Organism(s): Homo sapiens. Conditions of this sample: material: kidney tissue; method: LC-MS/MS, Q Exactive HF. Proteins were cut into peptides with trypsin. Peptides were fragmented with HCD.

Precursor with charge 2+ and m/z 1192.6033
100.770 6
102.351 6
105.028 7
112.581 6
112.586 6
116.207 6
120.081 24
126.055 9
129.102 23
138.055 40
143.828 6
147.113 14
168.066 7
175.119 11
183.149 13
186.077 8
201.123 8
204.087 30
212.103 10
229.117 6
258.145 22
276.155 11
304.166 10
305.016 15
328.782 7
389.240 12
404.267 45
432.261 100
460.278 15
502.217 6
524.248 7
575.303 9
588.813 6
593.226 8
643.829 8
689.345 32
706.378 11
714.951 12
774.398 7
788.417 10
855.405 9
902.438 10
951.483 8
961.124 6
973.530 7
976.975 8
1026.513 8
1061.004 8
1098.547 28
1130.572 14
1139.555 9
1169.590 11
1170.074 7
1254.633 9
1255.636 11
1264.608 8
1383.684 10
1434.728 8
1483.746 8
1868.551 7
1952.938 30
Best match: KGFVPNMQVEGVFYVNDALEK
ID confidence: 99%
Other candidates: none
Modified residues: none | Elemental formula: C109H166N26O32S | Precursor error: +1.6 ppm | Share of listed intensity explained: 62% | Cleavages seen: 14 of 20 | Protein's organism: Homo sapiens | Measured neutral mass: 2383.192 Da | Residues the ladder does not order: K1-F3, P5-M7, Q8-V9, G11-V12
Fragment annotation: 147.113 = y1, 276.155 = y2, 389.240 = y3, 460.278 = y4, 575.303 = y5, 689.345 = y6, 788.417 = y7, 951.483 = y8, 1098.547 = y9, 1254.633 = y11, 1383.684 = y12, 1952.938 = y17, 976.975 = y17²⁺, 1026.513 = y18²⁺, 432.261 = b4, 774.398 = b7, 1130.572 = b10, 643.829 = b12²⁺, 129.102 = y1-H2O, 258.145 = y2-H2O, 1169.590 = b11-H2O, 404.267 = a4, 201.123 = int VE-CO, 212.103 = int PN, 229.117 = int VE, 304.166 = int GFV, 524.248 = int FYVN, 120.081 = F immonium, 1255.636 = y11 iso1